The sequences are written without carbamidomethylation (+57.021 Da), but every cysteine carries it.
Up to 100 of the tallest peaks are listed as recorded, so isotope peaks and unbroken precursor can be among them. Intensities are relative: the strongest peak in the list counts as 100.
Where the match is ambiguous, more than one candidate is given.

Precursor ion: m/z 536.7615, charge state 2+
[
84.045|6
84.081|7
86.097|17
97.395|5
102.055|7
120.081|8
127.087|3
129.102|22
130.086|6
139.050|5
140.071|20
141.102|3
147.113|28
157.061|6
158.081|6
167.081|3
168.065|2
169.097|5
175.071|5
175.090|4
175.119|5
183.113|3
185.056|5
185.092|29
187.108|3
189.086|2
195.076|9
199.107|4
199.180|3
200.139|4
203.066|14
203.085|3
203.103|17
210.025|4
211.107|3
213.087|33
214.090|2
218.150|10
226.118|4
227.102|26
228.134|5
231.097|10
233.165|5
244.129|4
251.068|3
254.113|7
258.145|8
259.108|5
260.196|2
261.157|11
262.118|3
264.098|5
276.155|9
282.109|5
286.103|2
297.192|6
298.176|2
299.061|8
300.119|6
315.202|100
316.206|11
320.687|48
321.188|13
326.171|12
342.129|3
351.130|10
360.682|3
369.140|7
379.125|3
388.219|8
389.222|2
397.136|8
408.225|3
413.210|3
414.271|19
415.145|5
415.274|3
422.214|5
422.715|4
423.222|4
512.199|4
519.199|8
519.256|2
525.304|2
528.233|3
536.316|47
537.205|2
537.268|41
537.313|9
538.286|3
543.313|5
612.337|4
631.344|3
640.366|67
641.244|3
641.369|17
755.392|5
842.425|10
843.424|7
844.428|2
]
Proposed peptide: ETSDPEVPAK
Conf.: firm
Error: +0.0 ppm; Share of listed intensity explained: 58%; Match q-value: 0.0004; Source protein: dihydrofolate reductase (PLOB_00031405, A0ABN8NWB1); Location: 157-166; Species: Porites lobata; Measured neutral mass: 1071.508 Da
Annotated peaks: 84.045 imm E-H2O, 84.081 imm K-NH3, 102.055 a1, 129.102 y1-H2O, 130.086 y1-NH3, 141.102 internal PA-CO, 147.113 y1, 169.097 internal PA, 175.071 internal SD-CO, 185.056 internal SD-H2O, 189.086 internal TS, 199.107 internal PE-CO, 200.139 y2-H2O, 203.066 internal SD, 203.103 a2, 213.087 b2-H2O, 214.090 b2-H2O isotope, 218.150 y2, 227.102 internal PE, 231.097 b2, 297.192 y3-H2O, 298.176 y3-NH3, 300.119 b3-H2O, 315.202 y3, 316.206 y3 isotope, 320.687 y6 2+, 321.188 y6 2+ isotope, 326.171 internal PEV, 342.129 internal DPE, 414.271 y4, 415.145 b4-H2O, 415.274 y4 isotope, 423.222 internal PEVP, 512.199 b5-H2O, 525.304 y5-H2O, 543.313 y5, 640.366 y6, 641.244 b6-H2O, 641.369 y6 isotope, 755.392 y7, 842.425 y8, 843.424 y8 isotope, 844.428 y8 2nd isotope

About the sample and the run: Species sampled: Porites lobata. Experimental condition: material: coral fragment; extract: host S9 post-mitochondrial protein fraction, tryptic digest. Enzymatic digestion was performed using trypsin. Fragment spectra were generated by HCD and measured on Q Exactive.